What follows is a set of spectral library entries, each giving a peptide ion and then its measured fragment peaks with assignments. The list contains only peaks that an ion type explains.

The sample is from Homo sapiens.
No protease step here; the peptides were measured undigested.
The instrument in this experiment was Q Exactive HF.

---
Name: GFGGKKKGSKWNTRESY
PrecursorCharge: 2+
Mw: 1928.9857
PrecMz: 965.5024
mz: [177.102,186.124,243.146,257.197,319.140,390.214,447.235,554.257,575.328,703.424,769.348,955.421,956.993,975.574,1083.526,1170.548,1227.571,1355.669,1483.759]
intensity: [3,21,18,8,9,4,7,5,25,38,10,17,11,8,7,18,100,94,53]
ann: ["a2","int GK","int GGK","int KK","b4","int FGGK","b5","y4","b6","b7","y6","y7","precursor-17^2","b10","y8","y9","y10","y11","y12"]
Confidence: 99%

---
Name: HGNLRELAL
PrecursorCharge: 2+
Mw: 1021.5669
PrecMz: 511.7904
mz: [84.045,86.097,102.055,110.072,132.102,195.088,203.140,291.120,309.131,601.367,690.335,707.362,714.450,792.445,803.416,820.441,828.491,885.516,891.488,1022.575]
intensity: [3,28,2,100,7,22,4,2,3,3,4,5,5,2,2,13,14,56,11,57]
ann: ["Imm-E-18","Imm-L/I","Imm-E","Imm-H","y1","b2","y2","b3-18","b3","y5","b6-17","b6","y6","a7","b7-17","b7","y7","y8","b8","precursor"]
Confidence: 99%

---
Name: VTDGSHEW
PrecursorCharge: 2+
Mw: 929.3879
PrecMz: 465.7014
mz: [72.082,74.061,84.045,102.056,110.072,159.092,173.129,183.113,189.088,201.124,205.098,217.083,225.099,267.109,282.120,298.141,316.131,354.142,397.147,411.164,471.199,558.233,597.247,615.253,712.266,730.281,831.326]
intensity: [100,6,4,1,12,2,37,3,1,19,1,2,2,5,3,1,3,2,10,6,10,1,1,9,1,12,6]
ann: ["Imm-V","Imm-T","Imm-E-18","Imm-E","Imm-H","Imm-W","a2","b2-18","int TD-28","b2","y1","int TD","int SH","int HE","int GSH","b3-18","y2-18","int SHE","int DGSH","int GSHE","y3","y4","y5-18","y5","y6-18","y6","y7"]
Confidence: 99%

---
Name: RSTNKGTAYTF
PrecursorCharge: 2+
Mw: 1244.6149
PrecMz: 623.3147
mz: [120.081,136.076,166.087,249.124,267.134,408.725,412.188,430.198,459.233,481.248,490.252,531.773,587.325,626.336,644.348,717.401,727.384,745.397,788.437,816.434,951.500,962.465,979.493]
intensity: [24,79,30,11,78,5,9,7,22,8,7,19,31,6,15,13,13,25,23,50,100,7,70]
ann: ["Imm-F","Imm-Y","y1","y2-18","y2","b8^2","y3-18","y3","b4","b9-18^2","b9^2","b10-18^2","b5","b6-18","b6","a7","b7-18","b7","a8","b8","a9","b9-17","b9"]
Confidence: 99%